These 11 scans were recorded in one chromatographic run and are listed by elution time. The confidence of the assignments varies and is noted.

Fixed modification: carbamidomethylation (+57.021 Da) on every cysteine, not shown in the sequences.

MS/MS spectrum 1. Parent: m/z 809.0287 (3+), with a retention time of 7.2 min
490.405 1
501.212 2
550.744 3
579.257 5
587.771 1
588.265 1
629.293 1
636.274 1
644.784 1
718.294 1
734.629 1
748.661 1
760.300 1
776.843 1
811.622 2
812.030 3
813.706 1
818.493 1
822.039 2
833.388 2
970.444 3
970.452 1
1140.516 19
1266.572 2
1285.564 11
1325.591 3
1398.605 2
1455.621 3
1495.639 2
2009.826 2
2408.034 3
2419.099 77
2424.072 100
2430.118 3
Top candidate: unassigned

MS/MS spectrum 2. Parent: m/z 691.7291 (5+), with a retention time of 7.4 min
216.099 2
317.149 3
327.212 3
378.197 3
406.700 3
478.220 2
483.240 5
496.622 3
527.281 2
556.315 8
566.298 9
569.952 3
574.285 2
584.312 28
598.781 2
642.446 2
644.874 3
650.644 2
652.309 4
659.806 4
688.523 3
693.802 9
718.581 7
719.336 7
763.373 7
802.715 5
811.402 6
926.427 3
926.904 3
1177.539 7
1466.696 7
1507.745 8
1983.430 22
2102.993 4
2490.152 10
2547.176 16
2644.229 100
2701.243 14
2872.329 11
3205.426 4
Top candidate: no peptide assigned

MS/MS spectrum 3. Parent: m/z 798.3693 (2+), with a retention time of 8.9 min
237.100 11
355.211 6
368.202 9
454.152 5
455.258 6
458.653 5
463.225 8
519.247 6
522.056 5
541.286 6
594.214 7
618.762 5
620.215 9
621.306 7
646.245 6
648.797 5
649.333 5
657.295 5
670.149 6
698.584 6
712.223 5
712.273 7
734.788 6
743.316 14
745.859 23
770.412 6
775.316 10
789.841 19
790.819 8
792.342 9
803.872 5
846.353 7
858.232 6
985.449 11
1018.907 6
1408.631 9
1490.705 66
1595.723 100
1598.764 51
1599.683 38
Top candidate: not identified

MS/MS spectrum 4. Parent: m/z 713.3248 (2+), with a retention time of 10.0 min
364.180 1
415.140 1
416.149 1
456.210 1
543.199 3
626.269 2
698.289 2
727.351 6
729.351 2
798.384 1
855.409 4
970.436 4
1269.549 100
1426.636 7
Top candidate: no confident match

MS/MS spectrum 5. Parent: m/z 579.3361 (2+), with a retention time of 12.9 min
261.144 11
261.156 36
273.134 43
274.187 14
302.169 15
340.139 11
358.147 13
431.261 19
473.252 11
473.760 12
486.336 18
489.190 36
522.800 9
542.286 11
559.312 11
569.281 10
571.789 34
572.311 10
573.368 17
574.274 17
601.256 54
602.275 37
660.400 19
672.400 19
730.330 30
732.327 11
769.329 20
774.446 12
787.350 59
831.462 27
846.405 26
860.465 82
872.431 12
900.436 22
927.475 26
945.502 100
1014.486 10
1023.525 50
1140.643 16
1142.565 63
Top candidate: unidentified

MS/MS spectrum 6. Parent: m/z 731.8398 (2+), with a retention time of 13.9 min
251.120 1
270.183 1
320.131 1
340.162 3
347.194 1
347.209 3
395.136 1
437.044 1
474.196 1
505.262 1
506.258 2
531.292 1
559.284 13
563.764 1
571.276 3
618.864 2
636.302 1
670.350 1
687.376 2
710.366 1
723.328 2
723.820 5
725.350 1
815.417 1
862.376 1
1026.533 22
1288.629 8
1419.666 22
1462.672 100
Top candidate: no confident match

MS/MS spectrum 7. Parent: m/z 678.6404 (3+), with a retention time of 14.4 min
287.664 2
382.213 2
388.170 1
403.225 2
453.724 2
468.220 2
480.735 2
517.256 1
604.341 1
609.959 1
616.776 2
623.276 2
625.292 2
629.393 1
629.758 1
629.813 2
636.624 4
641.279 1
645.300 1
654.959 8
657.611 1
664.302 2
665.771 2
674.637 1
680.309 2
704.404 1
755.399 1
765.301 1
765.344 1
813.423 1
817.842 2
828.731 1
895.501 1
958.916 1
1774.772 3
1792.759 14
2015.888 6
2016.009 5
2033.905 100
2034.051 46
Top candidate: unidentified

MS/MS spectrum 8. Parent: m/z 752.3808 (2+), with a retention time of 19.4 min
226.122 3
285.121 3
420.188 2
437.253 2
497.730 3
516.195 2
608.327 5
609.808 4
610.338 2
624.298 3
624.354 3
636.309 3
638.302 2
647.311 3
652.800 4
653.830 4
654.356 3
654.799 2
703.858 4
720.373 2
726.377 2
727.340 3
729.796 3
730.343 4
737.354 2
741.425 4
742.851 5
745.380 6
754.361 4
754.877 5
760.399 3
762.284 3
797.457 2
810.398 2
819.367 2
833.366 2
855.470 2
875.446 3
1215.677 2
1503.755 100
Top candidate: unassigned

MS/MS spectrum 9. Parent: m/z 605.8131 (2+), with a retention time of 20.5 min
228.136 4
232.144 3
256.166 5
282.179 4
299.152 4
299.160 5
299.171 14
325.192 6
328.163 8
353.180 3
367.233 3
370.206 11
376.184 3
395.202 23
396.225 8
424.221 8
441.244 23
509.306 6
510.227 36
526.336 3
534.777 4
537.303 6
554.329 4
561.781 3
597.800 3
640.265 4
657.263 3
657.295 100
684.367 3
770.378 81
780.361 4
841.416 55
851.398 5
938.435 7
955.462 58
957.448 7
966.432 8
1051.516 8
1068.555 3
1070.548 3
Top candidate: AALNALFDYGR (90%)
Explained intensity: 85%
Annotated peaks:
228.136 4 none
232.144 3 y2
256.166 5 b3
282.179 4 none
299.152 4 none
299.160 5 none
299.171 14 internal-ALN
325.192 6 none
328.163 8 none
353.180 3 b4-NH3
367.233 3 none
370.206 11 b4
376.184 3 internal-LFD
395.202 23 y3
396.225 8 none
424.221 8 b5-NH3
441.244 23 b5
509.306 6 none
510.227 36 y4
526.336 3 a6
534.777 4 y9 2+
537.303 6 b6-NH3
554.329 4 b6
561.781 3 y10-NH3 2+
597.800 3 none
640.265 4 y5-NH3
657.263 3 none
657.295 100 y5
684.367 3 b7-NH3
770.378 81 y6
780.361 4 none
841.416 55 y7
851.398 5 none
938.435 7 y8-NH3
955.462 58 y8
957.448 7 none
966.432 8 none
1051.516 8 y9-NH3
1068.555 3 y9
1070.548 3 none

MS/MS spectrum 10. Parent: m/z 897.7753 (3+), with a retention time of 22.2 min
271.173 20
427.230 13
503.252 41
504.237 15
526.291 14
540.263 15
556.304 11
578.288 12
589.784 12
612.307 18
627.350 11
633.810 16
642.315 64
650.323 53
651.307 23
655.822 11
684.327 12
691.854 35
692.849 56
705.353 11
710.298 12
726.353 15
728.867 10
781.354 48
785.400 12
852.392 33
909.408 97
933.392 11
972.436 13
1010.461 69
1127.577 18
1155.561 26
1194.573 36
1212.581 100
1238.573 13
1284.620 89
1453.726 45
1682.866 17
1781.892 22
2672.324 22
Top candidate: no confident match

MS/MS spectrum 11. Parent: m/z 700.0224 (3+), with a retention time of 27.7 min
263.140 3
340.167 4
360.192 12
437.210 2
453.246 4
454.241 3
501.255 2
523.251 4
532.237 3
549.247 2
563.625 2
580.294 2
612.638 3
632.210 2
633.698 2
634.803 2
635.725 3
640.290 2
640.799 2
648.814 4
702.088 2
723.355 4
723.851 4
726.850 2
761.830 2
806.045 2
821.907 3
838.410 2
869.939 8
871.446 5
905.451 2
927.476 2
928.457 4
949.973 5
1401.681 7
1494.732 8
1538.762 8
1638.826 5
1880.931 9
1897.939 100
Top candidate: unassigned

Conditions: The specimen is from Akkermansia muciniphila ATCC BAA-835. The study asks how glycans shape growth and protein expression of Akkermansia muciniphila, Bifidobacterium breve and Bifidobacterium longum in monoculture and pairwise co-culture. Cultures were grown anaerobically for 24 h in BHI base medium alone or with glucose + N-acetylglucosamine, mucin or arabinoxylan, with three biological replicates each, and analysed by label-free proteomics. The sample: strain: ATCC BAA-835; treatment: monoculture; medium: BHI base medium; material: cell pellet; time: 24 h. Cleaved with trypsin. Mass spectrometer: timsTOF Pro.